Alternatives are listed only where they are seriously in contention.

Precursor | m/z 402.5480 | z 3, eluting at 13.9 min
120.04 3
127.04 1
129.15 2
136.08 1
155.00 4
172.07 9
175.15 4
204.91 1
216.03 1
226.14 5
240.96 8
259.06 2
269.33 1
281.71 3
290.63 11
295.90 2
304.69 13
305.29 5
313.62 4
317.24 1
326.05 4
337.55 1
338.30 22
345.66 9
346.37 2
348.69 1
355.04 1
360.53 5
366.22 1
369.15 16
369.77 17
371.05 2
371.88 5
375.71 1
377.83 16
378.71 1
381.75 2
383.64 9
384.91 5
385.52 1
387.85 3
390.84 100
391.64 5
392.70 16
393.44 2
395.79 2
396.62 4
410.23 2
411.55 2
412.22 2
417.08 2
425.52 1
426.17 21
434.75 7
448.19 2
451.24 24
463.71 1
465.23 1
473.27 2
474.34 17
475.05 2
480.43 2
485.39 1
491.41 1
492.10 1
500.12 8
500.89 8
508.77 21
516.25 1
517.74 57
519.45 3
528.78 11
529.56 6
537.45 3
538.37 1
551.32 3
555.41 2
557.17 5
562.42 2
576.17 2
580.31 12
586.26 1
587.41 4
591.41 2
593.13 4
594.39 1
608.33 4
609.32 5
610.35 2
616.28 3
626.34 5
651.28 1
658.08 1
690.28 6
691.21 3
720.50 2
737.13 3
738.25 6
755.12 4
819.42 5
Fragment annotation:
175.15: y1
338.30: y2
451.24: y3
580.31: y4
290.63: y4++
819.42: y7
410.23: y7++
474.34: y8++
517.74: y9++
345.66: y9+++
383.64: y10+++
172.07: b2
555.41: b6
626.34: b7
313.62: b7++
434.75: b9++
508.77: y9-H2O++
155.00: b2-NH3
304.69: b7-H2O++
369.15: b4-H2O or b8-H2O++
426.17: b9-NH3++ or b9-H2O++
Proposed sequence: GNSKPAAELYR, 99%
Share of listed intensity explained: 43%
Bonds covered: 9 of 10
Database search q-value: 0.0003

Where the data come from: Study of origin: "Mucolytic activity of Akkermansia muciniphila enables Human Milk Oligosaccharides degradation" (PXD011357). The biological source of the sample is Akkermansia muciniphila ATCC BAA-835. The study asks whether Akkermansia muciniphila can grow on human milk and degrade human milk oligosaccharides using its mucin-degrading enzymes. Label-free proteomics compared cells grown in basal medium with purified mucin (15 h) against cells grown with 10% human milk (48 h), with 4 biological replicates each and each gel lane cut into three slices. Recorded for this sample: strain: Muc T (ATCC BAA-835); material: cells; genotype: wild type; medium: basal medium with 0.5% purified mucin; time: 15 h. Digest: trypsin. Instrument = LTQ Orbitrap; fragmentation = CID. Fragment tolerance: 0.5 m/z.